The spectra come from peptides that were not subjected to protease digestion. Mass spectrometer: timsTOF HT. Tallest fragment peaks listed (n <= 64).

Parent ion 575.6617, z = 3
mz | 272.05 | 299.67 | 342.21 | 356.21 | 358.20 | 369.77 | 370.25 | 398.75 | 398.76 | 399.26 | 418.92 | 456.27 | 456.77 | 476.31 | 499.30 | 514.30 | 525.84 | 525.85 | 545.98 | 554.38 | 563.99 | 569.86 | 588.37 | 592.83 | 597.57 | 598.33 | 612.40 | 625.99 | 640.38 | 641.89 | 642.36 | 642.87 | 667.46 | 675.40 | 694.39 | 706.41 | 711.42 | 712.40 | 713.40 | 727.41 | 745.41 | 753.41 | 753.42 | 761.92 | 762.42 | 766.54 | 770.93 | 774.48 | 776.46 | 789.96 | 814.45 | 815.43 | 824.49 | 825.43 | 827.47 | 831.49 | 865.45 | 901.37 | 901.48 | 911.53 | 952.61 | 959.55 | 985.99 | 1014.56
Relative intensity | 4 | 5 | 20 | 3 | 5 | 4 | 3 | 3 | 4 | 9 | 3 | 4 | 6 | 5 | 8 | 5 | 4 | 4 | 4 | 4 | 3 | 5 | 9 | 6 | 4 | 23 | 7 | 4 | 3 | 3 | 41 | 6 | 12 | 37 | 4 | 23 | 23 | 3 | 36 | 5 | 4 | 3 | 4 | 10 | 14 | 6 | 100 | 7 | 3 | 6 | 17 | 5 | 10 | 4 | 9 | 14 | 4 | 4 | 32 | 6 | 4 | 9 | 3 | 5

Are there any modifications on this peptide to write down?
No, none.

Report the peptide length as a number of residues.
Its length is 15 residues.

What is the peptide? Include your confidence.
ALEQRILSTAQRPLE
Probability correct: 0.99

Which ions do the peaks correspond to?
  299.67 b5^2+
  356.21 b6^2+
  358.20 y3
  456.27 b8^2+
  514.30 y4
  598.33 b5
  642.36 y5
  694.39 b6-NH3
  706.41 y12^2+
  711.42 b6
  713.40 y6
  761.92 y13-H2O^2+
  762.42 y13-NH3^2+
  770.93 y13^2+
  814.45 y7
  824.49 b7
  827.47 y14^2+
  901.48 y8
  911.53 b8
  1014.56 y9
Likely interfering peptide: VKRVAIVGAGVSGLASIK, 3+, precursor 575.70. Ions: b5 554.38, y6 588.37, b6 667.46, y7 675.40, y9 831.49